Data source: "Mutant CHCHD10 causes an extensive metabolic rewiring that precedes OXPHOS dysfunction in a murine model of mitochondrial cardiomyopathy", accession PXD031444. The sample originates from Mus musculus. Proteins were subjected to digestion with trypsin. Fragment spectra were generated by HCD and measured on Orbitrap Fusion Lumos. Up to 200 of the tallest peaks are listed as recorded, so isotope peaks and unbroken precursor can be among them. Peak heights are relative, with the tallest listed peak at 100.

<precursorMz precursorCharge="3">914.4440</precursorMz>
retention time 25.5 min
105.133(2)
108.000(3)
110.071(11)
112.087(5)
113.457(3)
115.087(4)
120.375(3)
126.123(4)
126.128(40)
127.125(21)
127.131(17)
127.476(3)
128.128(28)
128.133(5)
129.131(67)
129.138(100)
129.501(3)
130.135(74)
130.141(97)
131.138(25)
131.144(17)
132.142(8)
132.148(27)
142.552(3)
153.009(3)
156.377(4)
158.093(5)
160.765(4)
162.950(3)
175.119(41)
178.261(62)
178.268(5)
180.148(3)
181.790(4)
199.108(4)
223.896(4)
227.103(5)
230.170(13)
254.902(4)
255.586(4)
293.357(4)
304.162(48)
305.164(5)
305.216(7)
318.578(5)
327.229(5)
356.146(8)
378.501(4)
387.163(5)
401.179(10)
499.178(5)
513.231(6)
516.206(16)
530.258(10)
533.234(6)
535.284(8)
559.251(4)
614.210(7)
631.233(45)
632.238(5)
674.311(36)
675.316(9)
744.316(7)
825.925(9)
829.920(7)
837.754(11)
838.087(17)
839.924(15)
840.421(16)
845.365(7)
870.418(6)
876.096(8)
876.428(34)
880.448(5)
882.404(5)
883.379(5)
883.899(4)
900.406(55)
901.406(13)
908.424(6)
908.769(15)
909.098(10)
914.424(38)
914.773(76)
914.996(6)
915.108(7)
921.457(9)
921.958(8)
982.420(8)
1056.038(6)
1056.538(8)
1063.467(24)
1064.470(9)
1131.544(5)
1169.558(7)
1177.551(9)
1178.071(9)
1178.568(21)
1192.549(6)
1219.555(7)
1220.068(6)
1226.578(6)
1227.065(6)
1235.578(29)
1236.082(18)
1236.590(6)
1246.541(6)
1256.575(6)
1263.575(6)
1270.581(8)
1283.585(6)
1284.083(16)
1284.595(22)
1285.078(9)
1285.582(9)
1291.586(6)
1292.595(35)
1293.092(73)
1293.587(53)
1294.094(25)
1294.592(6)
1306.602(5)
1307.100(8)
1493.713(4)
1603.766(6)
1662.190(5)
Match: DDREDITHTYK(+304.21)YPEGSPEER 0.90
PTMs: a TMTpro tag on K11
Molecular formula: C111[13C]7H178N30[15N]2O43
Monoisotopic mass: 2740.2901 Da
Protein: Protein-glutamine gamma-glutamyltransferase 2 (Tgm2, P21981)
Organism: Mus musculus
Order not shown by the fragments: P13-E14, G15-S16, P17-E18
Fragment ions: 110.071 Imm-H | 112.087 Imm-R-NH3 | 126.123 reporter ion | 126.128 reporter ion | 127.125 reporter ion | 127.131 reporter ion | 128.128 reporter ion | 128.133 reporter ion | 129.131 reporter ion | 129.138 reporter ion | 130.135 reporter ion | 130.141 reporter ion | 131.138 reporter ion | 131.144 reporter ion | 132.142 reporter ion | 132.148 reporter ion | 158.093 y(1)-NH3 | 175.119 y(1) | 199.108 internal-PE-CO | 227.103 internal-PE | 304.162 y(2) | 305.164 y(2) iso1 | 305.216 intact tag | 356.146 internal-PEE | 387.163 b(3) | 401.179 internal-DRE | 499.178 b(4)-NH3 | 513.231 y(4)-NH3 | 516.206 b(4) | 530.258 y(4) | 533.234 b(9)-H2O++ | 614.210 b(5)-NH3 | 631.233 b(5) | 632.238 b(5) iso1 | 674.311 y(6) | 675.316 y(6) iso1 | 744.316 b(6) | 829.920 y(11)++ | 837.754 y(18)+++ | 838.087 y(18)+++ iso1 | 839.924 b(11)++ | 840.421 b(11)++ iso1 | 845.365 b(7) | 876.096 y(19)+++ | 880.448 y(12)++ | 882.404 y(8)-H2O | 883.379 y(8)-NH3 | 900.406 y(8) | 901.406 y(8) iso1 | 908.769 parent-NH3+++ | 909.098 parent-NH3+++ iso1 | 921.457 b(12)++ | 921.958 b(12)++ iso1 | 982.420 b(8) | 1056.038 y(15)++ | 1056.538 y(15)++ iso1 | 1063.467 y(9) | 1064.470 y(9) iso1 | 1169.558 y(17)-NH3++ | 1178.071 y(17)++ | 1178.568 y(17)++ iso1 | 1246.541 b(10)